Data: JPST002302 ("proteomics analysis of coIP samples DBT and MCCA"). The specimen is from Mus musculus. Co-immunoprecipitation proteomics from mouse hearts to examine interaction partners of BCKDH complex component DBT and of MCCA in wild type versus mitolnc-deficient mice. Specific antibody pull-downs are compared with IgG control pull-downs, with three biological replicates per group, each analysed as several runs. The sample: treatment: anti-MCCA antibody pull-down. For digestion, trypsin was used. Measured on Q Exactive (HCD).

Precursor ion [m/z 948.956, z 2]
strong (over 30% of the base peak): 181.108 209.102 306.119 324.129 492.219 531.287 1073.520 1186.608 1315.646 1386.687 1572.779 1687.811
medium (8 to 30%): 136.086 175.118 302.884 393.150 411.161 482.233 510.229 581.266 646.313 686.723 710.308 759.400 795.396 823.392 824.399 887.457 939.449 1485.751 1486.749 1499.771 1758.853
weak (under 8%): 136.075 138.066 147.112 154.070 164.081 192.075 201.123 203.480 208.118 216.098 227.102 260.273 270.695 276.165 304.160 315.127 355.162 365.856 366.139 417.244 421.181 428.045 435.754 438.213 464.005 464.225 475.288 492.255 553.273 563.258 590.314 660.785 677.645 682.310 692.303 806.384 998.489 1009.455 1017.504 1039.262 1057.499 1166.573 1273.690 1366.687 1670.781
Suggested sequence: HADSVAELGEQIDNLQ[+0.9840]R picked at isotope +1, probability 0.90
Formula: C78H126N24O31
Calculated monoisotopic mass: 1894.9021 Da
Bonds covered: 15 of 16
Stretches of unproven order: G9-E10
Fragment ions: 175.118: y1; 181.108: a2; 209.102: b2; 304.160: y2; 306.119: b3-H2O; 315.127: internal GEQ; 324.129: b3; 393.150: b4-H2O; 411.161: b4; 417.244: y3; 482.233: a5; 492.219: b5-H2O; 510.229: b5; 531.287: y4; 553.273: a6; 563.258: b6-H2O; 581.266: b6; 646.313: y5; 682.310: a7; 692.303: b7-H2O; 710.308: b7; 759.400: y6; 795.396: a8; 823.392: b8; 824.399: b8 iso1; 887.457: y7; 939.449: p-H2O++; 998.489: y8-H2O; 1009.455: b10; 1073.520: y9; 1186.608: y10; 1315.646: y11; 1386.687: y12; 1485.751: y13; 1486.749: y13 iso1; 1572.779: y14; 1670.781: y15-NH3; 1687.811: y15; 1758.853: y16